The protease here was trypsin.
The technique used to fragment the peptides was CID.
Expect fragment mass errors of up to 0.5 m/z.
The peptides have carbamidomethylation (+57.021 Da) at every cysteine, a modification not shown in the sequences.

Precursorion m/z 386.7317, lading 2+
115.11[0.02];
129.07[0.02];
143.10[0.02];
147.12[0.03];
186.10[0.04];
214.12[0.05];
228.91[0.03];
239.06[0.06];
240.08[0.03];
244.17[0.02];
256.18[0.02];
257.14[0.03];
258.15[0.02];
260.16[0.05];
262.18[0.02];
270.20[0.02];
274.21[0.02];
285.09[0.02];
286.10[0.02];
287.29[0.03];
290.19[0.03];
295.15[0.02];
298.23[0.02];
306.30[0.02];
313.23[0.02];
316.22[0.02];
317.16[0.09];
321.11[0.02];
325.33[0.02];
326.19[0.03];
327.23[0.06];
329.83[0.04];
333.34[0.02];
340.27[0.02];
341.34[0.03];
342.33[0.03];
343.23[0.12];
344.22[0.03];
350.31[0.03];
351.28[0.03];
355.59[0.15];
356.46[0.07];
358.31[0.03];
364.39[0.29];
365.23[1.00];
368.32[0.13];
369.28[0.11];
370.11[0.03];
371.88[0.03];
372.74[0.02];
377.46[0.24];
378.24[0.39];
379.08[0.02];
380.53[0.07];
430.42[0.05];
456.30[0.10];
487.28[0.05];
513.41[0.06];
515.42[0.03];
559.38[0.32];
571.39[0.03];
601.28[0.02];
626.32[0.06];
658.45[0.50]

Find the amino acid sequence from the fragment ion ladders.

In neutral form, the 2+ precursor at m/z 386.7317 has a mass of 771.449 Da.

y fragments, read from the C-terminus, starting with one water and one proton (19.018):
y1 147.12: +128.10 = K/Q
y2 260.16: +113.04 = L/I
y3 317.16: +57.00 = G
y4 430.42: +113.26 = L/I
y5 559.38: +128.96 = E
y6 658.45: +99.07 = V
Last y -> MH+ (whole peptide): 114.01 = maybe N, or G + G

Here is the b series, read from the N-terminus and starting from a proton (1.007):
b2 214.12: +213.11 = a mass that would fit G + R, or N + V
b3 343.23: +129.11 = E
b4 456.30: +113.07 = L/I
b5 513.41: +57.11 = G
b6 626.32: +112.91 = L/I
Beyond the last b ion, up to the whole peptide (MH+, less water): 128.13 = K/Q

Result: [114.01]VELGL(K/Q), incomplete where a mass is shown. I and L are not distinguished.

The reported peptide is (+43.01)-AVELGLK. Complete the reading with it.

- (+43.01)-A: calculated 114.043, observed 114.01
The peptide's calculated mass is 771.449 Da.

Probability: 85%
Explained peaks: y_6 (658.45); y_5 (559.38); precursor-H2O++ (377.46); b_3 (343.23); b_4 (456.30); y_3 (317.16); b_6 (626.32); b_5 (513.41); y_2 (260.16); y_4 (430.42); b_2 (214.12); a_2 (186.10); y_1 (147.12)